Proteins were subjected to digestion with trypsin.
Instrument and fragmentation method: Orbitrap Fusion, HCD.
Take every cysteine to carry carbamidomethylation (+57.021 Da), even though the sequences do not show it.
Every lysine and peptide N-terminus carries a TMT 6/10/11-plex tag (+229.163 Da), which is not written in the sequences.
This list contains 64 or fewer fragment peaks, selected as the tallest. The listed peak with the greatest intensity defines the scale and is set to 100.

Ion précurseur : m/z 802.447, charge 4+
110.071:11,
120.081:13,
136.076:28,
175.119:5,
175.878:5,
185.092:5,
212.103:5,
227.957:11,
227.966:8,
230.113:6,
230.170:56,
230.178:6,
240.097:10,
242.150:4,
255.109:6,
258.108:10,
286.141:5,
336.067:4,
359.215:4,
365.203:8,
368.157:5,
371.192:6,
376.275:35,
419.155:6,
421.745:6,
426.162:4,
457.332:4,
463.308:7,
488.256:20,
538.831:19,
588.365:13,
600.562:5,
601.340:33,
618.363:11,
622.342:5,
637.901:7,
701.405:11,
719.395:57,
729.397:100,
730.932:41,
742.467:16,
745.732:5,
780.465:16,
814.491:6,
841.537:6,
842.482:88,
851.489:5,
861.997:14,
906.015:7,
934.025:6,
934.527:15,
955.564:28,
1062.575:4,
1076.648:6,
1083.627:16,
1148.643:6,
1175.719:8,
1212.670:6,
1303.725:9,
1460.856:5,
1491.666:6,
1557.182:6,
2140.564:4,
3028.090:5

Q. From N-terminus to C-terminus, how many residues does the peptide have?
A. 22 amino acid residues.

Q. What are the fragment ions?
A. 376.275 (y1 +K), 622.342 (y3 +MD), 719.395 (y4 +P), 1076.648 (y5 +K), 538.831 (y5 2+), 1175.719 (y6 +V), 588.365 (y6 2+), 637.901 (y7 2+ +V), 1460.856 (y9 +GE), 730.932 (y9 2+), 780.465 (y10 2+ +V), 861.997 (y11 2+ +Y), 934.025 (y13 2+ +GS), 1062.575 (y15 2+ +EQ), 1303.725 (y19 2+), 359.215 (b1 +E), 488.256 (b2 +E), 601.340 (b3 +L), 729.397 (b4 +Q), 842.482 (b5 +L), 955.564 (b6 +L), 1083.627 (b7 +Q), 1212.670 (b8 +E), 701.405 (a4), 814.491 (a5), 230.113 (int(QE-CO)), 240.097 (int(QE-H2O)), 242.150 (int(LQ)), 258.108 (int(QE)), 286.141 (int(VGE)), 371.192 (int(ELQ)), 457.332 (int(VK)), 136.076 (Y immonium), 230.170 (whole tag)

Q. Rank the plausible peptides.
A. EELQLLQEQGSYVGEVVKPMDK
ID confidence: very strong, 99%

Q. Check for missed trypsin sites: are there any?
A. The peptide contains none.